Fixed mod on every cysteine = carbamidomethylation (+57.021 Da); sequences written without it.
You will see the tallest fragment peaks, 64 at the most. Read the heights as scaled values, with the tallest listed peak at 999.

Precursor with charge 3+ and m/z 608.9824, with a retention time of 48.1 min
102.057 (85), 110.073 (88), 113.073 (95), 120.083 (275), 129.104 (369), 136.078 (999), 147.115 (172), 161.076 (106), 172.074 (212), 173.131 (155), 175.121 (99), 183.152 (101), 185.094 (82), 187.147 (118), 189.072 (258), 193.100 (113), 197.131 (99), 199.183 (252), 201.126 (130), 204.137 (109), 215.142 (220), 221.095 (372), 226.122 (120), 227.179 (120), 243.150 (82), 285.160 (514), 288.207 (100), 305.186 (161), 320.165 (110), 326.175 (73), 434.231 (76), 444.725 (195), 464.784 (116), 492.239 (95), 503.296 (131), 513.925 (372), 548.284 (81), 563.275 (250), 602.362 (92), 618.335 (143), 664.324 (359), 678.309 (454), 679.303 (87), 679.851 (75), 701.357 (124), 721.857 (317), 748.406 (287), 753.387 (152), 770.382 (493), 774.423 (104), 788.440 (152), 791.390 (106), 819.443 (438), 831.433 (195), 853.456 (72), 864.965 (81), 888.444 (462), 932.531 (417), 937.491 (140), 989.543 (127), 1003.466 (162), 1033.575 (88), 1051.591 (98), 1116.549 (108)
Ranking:
  YGVFNKLDPIDEETGK, 99%
PTMs: none
Formula: C82H125N19O28
Calculated mass: 1823.8941 Da
Error: +17.1 ppm
Share of listed intensity explained: 42%
Protein's organism: Carnobacterium divergens
Measured neutral mass: 1823.925 Da
Residues the ladder does not order: N5-K6
Peak identities: 147.115 is y1, 204.137 is y2, 305.186 is y3, 434.231 is y4, 563.275 is y5, 678.309 is y6, 791.390 is y7, 888.444 is y8, 444.725 is y8^2, 1003.466 is y9, 1116.549 is y10, 679.851 is y12^2, 753.387 is y13^2, 831.433 is y15^2, 221.095 is b2, 320.165 is b3, 937.491 is b8, 129.104 is y1-18, 193.100 is a2, 326.175 is int LDP, 102.057 is immonium E, 120.083 is immonium F, 136.078 is immonium Y
Probable co-eluting peptide: NGLLASLNSTAR, 2+, precursor 608.84. Ions: 172.074 is b2, 175.121 is y1, 285.160 is b3, 548.284 is y5, 748.406 is y7, 819.443 is y8, 932.531 is y9

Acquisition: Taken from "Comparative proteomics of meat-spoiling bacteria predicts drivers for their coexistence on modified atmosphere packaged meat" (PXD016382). Sample details: material: bacterial cells; medium: meat simulation medium; time: exponential growth phase. Proteins were cut into peptides with trypsin. These are HCD spectra acquired on Q Exactive HF-X.